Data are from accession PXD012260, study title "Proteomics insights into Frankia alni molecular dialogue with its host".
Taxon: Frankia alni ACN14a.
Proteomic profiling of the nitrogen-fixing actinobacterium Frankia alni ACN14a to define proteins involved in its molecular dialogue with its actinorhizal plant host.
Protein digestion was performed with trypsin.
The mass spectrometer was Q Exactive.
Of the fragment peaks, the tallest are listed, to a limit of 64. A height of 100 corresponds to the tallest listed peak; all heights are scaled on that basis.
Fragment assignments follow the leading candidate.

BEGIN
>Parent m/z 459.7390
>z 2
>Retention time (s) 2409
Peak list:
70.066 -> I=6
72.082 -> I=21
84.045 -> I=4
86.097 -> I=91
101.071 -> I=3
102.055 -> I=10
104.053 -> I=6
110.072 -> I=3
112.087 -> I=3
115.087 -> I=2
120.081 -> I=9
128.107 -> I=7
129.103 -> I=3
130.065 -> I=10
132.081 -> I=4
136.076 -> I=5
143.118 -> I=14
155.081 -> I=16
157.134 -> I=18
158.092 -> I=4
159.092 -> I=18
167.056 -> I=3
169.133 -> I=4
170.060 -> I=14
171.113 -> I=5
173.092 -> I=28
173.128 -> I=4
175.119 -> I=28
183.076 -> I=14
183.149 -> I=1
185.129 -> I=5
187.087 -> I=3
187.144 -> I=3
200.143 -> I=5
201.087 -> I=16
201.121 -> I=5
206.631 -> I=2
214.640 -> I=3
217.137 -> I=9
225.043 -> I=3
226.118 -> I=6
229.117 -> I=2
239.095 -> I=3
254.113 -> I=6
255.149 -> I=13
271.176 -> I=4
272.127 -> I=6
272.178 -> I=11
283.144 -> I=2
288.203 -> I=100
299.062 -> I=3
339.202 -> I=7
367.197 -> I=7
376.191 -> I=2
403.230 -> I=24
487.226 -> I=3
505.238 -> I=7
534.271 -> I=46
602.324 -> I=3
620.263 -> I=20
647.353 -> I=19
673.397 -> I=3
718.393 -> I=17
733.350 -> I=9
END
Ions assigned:
* 175.12 = y(1)
* 288.20 = y(2)
* 403.23 = y(3)
* 534.27 = y(4)
* 647.35 = y(5)
* 718.39 = y(6)
* 201.09 = b(2)
* 272.13 = b(3)
* 158.09 = y(1)-NH3
* 271.18 = y(2)-NH3
* 183.08 = b(2)-H2O
* 254.11 = b(3)-H2O
* 367.20 = b(4)-H2O
* 102.06 = a(1)
* 173.09 = a(2)
* 157.13 = int AL-CO
* 185.13 = int AL
* 201.12 = int DL-CO
* 229.12 = int DL
* 84.05 = immonium E-H2O
* 86.10 = immonium L/I
* 104.05 = immonium M
* 112.09 = immonium R-NH3
Possible sequences:
1. EAALMDLR | very high, 99%
PTMs: none | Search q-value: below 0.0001 | From protein: Glycosyl transferase (FRAAL6633, Q0RBD0) | Protein positions: 653-660 | Taxon: Frankia alni | Precursor neutral mass: 917.463 Da